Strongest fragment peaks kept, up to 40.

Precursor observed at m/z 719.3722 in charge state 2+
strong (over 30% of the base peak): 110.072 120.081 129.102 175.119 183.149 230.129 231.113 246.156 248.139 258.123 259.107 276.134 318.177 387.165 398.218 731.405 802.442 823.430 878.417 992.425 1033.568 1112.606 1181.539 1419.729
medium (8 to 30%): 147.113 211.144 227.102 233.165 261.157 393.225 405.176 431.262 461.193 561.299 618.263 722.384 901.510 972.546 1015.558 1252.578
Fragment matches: y9 at 1033.568, imm F at 120.081, y7 at 823.430, a2 at 248.139, b2-H2O at 258.123, b2 at 276.134, b3-H2O at 387.165, b2-NH3 at 259.107, y1-H2O at 129.102, y3 at 318.177, b3 at 405.176, y6 at 722.384, y1 at 147.113, y4 at 431.262, y9-H2O at 1015.558, y2 at 261.157
Candidates:
  QFEPLTTW[+3.9949]LGNK | 90%
Modifications: oxidation to kynurenine on W8
Theoretical neutral mass: 1436.7300 Da
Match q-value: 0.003
Order not shown by the fragments: Q1-F2, P4-L5, T7-W8

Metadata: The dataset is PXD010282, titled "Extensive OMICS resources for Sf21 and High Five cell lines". Organisms in this study: Spodoptera frugiperda and Trichoplusia ni. Protease: trypsin. Peaks come from MaxQuant's processed lists, in which most multiply charged fragments are given as 1+.